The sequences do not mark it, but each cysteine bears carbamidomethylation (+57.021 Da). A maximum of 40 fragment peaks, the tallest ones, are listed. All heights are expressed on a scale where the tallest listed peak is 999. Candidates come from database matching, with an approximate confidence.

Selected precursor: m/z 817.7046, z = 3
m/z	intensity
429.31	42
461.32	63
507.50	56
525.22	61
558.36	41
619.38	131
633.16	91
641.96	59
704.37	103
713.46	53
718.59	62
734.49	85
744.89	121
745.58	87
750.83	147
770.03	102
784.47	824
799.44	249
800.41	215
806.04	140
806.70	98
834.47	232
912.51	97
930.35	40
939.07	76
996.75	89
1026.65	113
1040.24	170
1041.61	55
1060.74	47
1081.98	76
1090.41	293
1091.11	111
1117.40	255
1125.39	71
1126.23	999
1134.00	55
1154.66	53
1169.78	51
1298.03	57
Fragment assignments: y3 +DER(+10.01) (429.31), y4 +E (558.36), y6 +PE (784.47), y7 +Q (912.51), y8 +N (1026.65), y9 +Q (1154.66), y10^2 +Q (641.96), y16^2 (996.75), y17^2 +S (1040.24), y18^2 +T (1090.41), y19^2 +A (1126.23), b10 (1041.61), b11 +Q (1169.78), b13^2 +QQ (713.46), b15^2 +NQ (834.47), b20^2 (1134.00), y10-18^2 (633.16), b13-18^2 (704.37), b19-18^2 (1060.74)
Sequence: TVATSDNK(+8.01)DTQQQNQPEEDER(+10.01)
Confidence: 0.99
Chemical formula: C83[13C]12H153N25[15N]6O44; Monoisotopic mass: 2450.0912 Da; Precursor error: +0.3 ppm; Bonds covered: 13 of 20; Species: Staphylococcus aureus

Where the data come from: This sample is of Staphylococcus aureus subsp. aureus str. Newman origin. Conditions of this sample: strain: Newman; material: cells; medium: chemically defined medium without methionine; treatment: methionine addition after methionine deprivation; dose: 10 mM methionine. Protease used: trypsin. The fragment scans are low resolution (about ±0.5 m/z).